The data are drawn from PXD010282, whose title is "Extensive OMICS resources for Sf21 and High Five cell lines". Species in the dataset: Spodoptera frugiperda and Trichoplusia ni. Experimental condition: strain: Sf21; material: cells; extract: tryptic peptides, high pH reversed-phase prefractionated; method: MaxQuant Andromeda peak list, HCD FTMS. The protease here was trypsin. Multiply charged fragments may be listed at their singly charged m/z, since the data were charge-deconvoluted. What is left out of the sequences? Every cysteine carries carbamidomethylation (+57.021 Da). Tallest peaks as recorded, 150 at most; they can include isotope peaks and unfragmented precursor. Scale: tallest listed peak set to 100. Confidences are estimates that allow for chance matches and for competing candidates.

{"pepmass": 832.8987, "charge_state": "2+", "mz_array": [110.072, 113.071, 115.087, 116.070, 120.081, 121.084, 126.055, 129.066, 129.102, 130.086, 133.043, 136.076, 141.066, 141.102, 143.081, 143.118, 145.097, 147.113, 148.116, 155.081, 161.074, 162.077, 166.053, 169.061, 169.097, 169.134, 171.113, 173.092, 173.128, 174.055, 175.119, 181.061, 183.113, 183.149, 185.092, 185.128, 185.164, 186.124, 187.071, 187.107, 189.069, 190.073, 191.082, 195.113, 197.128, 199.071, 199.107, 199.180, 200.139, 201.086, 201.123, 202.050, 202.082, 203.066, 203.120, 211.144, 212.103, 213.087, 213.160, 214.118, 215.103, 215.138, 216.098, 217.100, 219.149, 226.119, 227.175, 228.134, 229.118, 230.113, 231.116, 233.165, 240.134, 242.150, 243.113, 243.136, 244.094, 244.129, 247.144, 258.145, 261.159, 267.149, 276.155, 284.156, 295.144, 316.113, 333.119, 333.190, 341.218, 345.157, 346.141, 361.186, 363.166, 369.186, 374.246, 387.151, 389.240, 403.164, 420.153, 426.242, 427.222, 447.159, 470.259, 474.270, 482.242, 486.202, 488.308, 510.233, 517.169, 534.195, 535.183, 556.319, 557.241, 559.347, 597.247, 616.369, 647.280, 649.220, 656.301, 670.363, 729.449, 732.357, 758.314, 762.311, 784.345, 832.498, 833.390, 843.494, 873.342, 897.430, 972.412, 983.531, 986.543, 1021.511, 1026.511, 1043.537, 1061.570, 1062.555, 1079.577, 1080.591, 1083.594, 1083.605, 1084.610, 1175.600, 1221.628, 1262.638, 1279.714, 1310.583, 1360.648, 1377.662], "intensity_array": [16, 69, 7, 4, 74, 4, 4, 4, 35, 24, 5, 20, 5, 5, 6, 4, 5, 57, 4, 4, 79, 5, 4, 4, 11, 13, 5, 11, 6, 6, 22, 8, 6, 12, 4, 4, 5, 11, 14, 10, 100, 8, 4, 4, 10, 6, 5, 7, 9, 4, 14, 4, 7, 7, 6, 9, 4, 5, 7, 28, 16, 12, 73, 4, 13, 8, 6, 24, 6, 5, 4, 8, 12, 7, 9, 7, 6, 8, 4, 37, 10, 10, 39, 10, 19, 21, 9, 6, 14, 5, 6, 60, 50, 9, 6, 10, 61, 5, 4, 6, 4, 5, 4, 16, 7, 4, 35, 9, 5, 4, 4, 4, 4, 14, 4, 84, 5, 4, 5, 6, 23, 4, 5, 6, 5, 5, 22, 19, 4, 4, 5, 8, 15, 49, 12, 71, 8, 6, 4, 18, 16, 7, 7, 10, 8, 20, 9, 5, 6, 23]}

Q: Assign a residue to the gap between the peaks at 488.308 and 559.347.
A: It works out to 71.039, which fits alanine (A) (residue mass 71.037).

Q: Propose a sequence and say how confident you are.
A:
1) GMVDSNW[Dioxidation]NIGAVLEK: 90%

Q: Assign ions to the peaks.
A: 129.102 = y1-H2O | 130.086 = y1-NH3 | 147.113 = y1 | 148.116 = y1 isotope | 161.074 = a2 | 162.077 = a2 isotope | 189.069 = b2 | 190.073 = b2 isotope | 228.134 = int. GAV | 242.150 = int. IGA | 258.145 = y2-H2O | 276.155 = y2 | 341.218 = int. IGAV | 346.141 = int. MVD | 389.240 = y3 | 403.164 = b4 | 420.153 = int. SNW[Dioxidation] | 447.159 = int. NW[Dioxidation]N | 488.308 = y4 | 534.195 = int. SNW[Dioxidation]N | 559.347 = y5 | 616.369 = y6 | 729.449 = y7 | 843.494 = y8 | 1061.570 = y9 | 1175.600 = y10 | 1262.638 = y11 | 1360.648 = y12-NH3 | 1377.662 = y12

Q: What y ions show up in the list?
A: y1, y2, y3, y4, y5, y6, y7, y8, y9, y10, y11 and y12.

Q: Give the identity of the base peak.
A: At m/z 189.069: b2, corresponding to the first 2 residues (GM), charge 1+.

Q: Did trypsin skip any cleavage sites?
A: Missed cleavages: none.

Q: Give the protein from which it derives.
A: Mitochondrial import receptor subunit TOM40 homolog 1 (LOC118280699, A0A2H1WBQ1, Spodoptera frugiperda), residues 270 to 284; number of other genes with the same peptide: 1.